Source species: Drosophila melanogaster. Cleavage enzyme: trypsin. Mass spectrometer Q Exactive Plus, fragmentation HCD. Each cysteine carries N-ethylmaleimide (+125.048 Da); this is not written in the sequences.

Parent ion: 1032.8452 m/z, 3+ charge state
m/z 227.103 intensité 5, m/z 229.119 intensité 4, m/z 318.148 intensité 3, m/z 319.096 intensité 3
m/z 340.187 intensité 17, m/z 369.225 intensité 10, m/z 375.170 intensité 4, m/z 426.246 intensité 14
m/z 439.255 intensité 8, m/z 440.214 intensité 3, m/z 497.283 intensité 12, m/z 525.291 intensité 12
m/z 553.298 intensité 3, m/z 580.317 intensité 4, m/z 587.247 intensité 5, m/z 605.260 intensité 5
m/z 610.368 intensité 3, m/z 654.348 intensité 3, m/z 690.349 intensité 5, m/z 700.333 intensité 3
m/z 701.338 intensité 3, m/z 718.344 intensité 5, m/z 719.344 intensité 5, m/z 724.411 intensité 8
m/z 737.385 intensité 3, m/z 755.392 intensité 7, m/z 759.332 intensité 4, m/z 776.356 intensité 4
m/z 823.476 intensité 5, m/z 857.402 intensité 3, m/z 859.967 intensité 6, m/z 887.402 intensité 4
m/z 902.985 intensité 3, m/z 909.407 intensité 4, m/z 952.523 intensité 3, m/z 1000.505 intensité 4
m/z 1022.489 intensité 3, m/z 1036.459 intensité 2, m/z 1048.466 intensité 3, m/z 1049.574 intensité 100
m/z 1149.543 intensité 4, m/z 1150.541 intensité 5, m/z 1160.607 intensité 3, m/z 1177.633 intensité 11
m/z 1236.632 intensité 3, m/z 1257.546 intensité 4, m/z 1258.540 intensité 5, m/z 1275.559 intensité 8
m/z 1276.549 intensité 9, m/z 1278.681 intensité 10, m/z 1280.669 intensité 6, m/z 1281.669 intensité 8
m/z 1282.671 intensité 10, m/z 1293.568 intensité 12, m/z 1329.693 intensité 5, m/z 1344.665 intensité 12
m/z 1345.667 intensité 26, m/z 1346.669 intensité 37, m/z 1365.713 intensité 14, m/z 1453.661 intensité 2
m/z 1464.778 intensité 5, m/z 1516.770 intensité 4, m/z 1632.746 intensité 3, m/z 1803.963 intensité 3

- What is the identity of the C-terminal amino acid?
  Arginine (R)

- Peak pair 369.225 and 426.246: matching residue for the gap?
  Gap of 57.021 observed, consistent with residue mass 57.021 for glycine (G).

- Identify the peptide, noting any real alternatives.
  VEANTNFGSGASSAPLEVSTQPEVNIAGPPR [very high, 99%]

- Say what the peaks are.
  {"int. PE": 227.103, "b2": 229.119, "int. PLE": 340.187, "y3": 369.225, "y4": 426.246, "int. PLEV": 439.255, "int. PEVN": 440.214, "y5": 497.283, "y10++": 525.291, "int. PEVNI": 553.298, "y11-H2O++": 580.317, "y6": 610.368, "y7": 724.411, "b7-NH3": 759.332, "b7": 776.356, "y8": 823.476, "y9": 952.523, "b11": 1048.466, "y10": 1049.574, "y11-NH3": 1160.607, "y11": 1177.633, "b14-H2O": 1275.559, "b14-NH3": 1276.549, "y12": 1278.681, "b14": 1293.568, "y13": 1365.713, "y14": 1464.778, "b17": 1632.746, "y17": 1803.963}